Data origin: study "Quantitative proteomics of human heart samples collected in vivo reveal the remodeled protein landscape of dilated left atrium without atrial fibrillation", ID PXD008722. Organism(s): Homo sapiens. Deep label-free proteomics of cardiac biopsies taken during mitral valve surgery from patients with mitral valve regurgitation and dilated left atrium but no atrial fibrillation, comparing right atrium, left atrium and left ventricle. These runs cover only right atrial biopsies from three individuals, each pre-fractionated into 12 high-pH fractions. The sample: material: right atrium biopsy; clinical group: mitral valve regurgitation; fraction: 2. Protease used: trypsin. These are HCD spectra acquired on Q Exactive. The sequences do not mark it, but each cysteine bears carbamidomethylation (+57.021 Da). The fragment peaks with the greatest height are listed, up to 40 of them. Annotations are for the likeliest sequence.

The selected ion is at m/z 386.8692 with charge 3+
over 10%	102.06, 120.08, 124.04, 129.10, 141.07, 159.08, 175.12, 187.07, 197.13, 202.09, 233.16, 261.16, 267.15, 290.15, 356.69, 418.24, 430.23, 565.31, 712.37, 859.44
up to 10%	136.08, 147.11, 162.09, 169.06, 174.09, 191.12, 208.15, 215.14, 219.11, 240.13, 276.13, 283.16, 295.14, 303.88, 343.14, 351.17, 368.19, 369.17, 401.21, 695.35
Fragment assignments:
| m/z | ion |
|---|---|
| 175.12 | y1 +R |
| 290.15 | y2 +D |
| 418.24 | y3 +K |
| 565.31 | y4 +F |
| 283.16 | y4^2 |
| 712.37 | y5 +F |
| 356.69 | y5^2 |
| 859.44 | y6 +F |
| 430.23 | y6^2 |
| 187.07 | b2 +GE |
| 401.21 | y3-NH3 |
| 695.35 | y5-NH3 |
| 169.06 | b2-H2O |
| 159.08 | a2 |
| 233.16 | int(IF-CO) |
| 261.16 | int(IF) |
| 267.15 | int(FF-CO) |
| 295.14 | int(FF) |
| 102.06 | imm(E) |
| 120.08 | imm(F) |
Call: GEIFFFKDR
How sure: high, 99%
Other contenders: -
PTMs: none
Theoretical neutral mass: 1157.5869 Da
Mass error: -1.0 ppm
Backbone bonds with an ion: 7 of 8
Protein match: 72 kDa type IV collagenase (MMP2, P08253)
Position in protein: 483-491
Residues the ladder does not order: G1-E2